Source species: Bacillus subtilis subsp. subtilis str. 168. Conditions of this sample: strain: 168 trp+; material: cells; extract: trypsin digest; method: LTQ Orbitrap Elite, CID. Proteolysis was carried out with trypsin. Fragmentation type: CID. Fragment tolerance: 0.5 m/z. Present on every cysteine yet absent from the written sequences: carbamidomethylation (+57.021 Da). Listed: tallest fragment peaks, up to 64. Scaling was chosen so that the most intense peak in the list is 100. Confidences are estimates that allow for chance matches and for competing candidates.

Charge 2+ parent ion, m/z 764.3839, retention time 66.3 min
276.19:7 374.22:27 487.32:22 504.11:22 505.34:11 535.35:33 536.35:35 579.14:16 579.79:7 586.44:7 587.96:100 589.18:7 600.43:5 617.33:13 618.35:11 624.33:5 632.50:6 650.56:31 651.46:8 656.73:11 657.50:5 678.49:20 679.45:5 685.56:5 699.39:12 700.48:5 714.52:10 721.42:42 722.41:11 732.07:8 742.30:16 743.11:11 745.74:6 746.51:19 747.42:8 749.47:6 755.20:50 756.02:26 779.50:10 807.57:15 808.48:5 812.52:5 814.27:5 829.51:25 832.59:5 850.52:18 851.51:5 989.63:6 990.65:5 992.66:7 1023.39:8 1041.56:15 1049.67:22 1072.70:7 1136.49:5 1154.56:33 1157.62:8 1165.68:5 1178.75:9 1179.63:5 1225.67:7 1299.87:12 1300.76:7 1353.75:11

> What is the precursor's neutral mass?
Evaluating 2 × (m/z − 1.00728) gives 1526.753 Da.

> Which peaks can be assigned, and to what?
487.32,y4-NH3
504.11,y4
536.35,b4
600.43,y5-NH3
617.33,y5
746.51,y6
747.42,y6 isotope
755.20,prec-H2O²⁺
992.66,y8
1225.67,y10-NH3
1353.75,b11

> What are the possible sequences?
ERIHDMELLESR
Estimated probability: 0.99
Also possible: n/a

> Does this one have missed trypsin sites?
1 missed: after R2.

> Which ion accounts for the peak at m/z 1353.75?
What appears at m/z 1353.75 is b11, namely the first 11 residues (ERIHDMELLES), charge 1+.